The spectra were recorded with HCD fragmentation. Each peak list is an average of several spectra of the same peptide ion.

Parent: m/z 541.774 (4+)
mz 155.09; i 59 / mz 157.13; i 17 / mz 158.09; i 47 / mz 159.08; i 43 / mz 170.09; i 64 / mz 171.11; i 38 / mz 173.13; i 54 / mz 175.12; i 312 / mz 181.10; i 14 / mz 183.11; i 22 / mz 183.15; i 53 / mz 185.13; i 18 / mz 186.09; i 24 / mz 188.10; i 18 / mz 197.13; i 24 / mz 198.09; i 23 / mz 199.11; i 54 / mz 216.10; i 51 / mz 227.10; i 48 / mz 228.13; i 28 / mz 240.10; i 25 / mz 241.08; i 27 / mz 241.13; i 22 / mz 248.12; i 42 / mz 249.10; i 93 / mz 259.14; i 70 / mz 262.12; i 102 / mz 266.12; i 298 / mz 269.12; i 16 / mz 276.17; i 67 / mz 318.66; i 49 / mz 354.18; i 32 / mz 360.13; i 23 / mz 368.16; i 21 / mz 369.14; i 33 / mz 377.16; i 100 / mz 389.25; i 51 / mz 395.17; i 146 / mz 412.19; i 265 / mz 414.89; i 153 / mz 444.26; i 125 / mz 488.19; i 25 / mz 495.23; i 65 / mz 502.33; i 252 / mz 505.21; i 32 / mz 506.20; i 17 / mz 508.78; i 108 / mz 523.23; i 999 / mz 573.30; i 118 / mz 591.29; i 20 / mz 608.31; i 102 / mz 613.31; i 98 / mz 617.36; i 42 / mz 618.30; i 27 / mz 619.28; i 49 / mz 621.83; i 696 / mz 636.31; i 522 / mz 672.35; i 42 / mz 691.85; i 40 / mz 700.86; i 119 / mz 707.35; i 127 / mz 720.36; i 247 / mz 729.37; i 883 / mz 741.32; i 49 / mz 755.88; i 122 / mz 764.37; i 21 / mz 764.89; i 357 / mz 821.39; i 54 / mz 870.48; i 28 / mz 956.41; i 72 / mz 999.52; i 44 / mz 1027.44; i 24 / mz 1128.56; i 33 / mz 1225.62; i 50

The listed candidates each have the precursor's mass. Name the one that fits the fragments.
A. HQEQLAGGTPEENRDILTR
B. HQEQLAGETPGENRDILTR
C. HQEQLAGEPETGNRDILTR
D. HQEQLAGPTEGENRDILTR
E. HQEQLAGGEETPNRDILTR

HQEQLAGGTPEENRDILTR, labeled A.

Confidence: secure
Peak assignments: [(523.23, "b4"), (729.37, "y13²⁺"), (621.83, "y10²⁺"), (636.31, "b5"), (764.89, "y14²⁺"), (175.12, "y1"), (266.12, "b2"), (502.33, "y4"), (720.36, "y13-H2O²⁺"), (414.89, "y10³⁺"), (395.17, "b3"), (707.35, "b6"), (444.26, "y7²⁺"), (755.88, "y14-H2O²⁺"), (700.86, "y12²⁺"), (573.30, "y9²⁺"), (508.78, "y8²⁺"), (262.12, "b4²⁺"), (608.31, "a5"), (377.16, "b3-H2O"), (613.31, "y10-NH3²⁺"), (249.10, "b2-NH3"), (259.14, "y2-NH3"), (276.17, "y2"), (495.23, "a4"), (821.39, "b8"), (199.11, "int(TP)"), (389.25, "y3"), (216.10, "int(GGT)"), (1225.62, "y10-NH3"), (619.28, "b5-NH3"), (741.32, "int(PEENRD)"), (318.66, "b5²⁺"), (227.10, "int(PE)"), (158.09, "y1-NH3"), (999.52, "y8-NH3"), (159.08, "int(GT)"), (617.36, "y5"), (672.35, "y11²⁺"), (248.12, "b2-H2O"), (691.85, "y12-H2O²⁺"), (171.11, "int(TP-CO)"), (1128.56, "y9-NH3"), (505.21, "b4-H2O"), (354.18, "b6²⁺"), (870.48, "y7-NH3"), (618.30, "b5-H2O"), (186.09, "int(AGG)"), (198.09, "b3²⁺"), (764.37, "b7"), (185.13, "int(LA)"), (157.13, "int(LA-CO)"), (506.20, "b4-NH3"), (181.10, "int(TP-H2O)")]